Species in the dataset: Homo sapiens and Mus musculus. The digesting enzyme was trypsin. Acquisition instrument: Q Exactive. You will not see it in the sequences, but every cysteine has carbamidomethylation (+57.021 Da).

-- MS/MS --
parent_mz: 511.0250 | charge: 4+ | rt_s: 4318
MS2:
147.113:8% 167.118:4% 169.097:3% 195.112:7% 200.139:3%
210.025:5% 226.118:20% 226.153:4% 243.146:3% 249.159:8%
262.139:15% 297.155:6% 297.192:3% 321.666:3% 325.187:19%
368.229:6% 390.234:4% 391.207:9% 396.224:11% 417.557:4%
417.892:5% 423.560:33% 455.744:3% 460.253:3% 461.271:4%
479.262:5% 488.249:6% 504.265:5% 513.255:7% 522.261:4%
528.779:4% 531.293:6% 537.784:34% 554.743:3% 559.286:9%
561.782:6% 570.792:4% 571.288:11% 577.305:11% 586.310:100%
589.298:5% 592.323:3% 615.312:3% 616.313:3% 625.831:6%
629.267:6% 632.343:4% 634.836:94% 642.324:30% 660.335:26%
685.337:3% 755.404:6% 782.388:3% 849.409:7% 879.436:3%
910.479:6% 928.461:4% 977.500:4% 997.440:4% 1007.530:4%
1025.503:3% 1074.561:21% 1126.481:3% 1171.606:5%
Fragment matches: 147.11 is y1 +K; 262.14 is y2 +D; 390.23 is y3 +K; 461.27 is y4 +A; 849.41 is y7 +EQM; 977.50 is y8 +K; 1074.56 is y9 +P; 537.78 is y9(2+); 1171.61 is y10 +P; 586.31 is y10(2+); 391.21 is y10(3+); 634.84 is y11(2+) +P; 423.56 is y11(3+); 169.10 is b2 +AP; 297.16 is b3 +Q; 396.22 is b4 +V; 559.29 is b5 +Y; 660.34 is b6 +T; 528.78 is y9-H2O(2+); 577.31 is y10-H2O(2+); 625.83 is y11-H2O(2+); 642.32 is b6-H2O; 755.40 is b7-H2O; 368.23 is a4; 531.29 is a5; 632.34 is a6; 167.12 is internal PP-CO; 195.11 is internal PP; 200.14 is internal AK; 226.12 is internal PQ; 226.15 is internal PK; 325.19 is internal PQV; 488.25 is internal PQVY; 589.30 is internal PQVYT; 685.34 is internal PKEQMA
Plausible peptides:
* APQVYTIPPPKEQMAKDK, probability 99%
Modified residues: none
Chemical formula: C92H149N23O27S
Monoisotopic mass: 2040.0714 Da
Mass error: -0.2 ppm
Bonds covered: 14 of 17
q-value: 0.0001
Order not fixed by the main ion series: A1-P2, E12-M14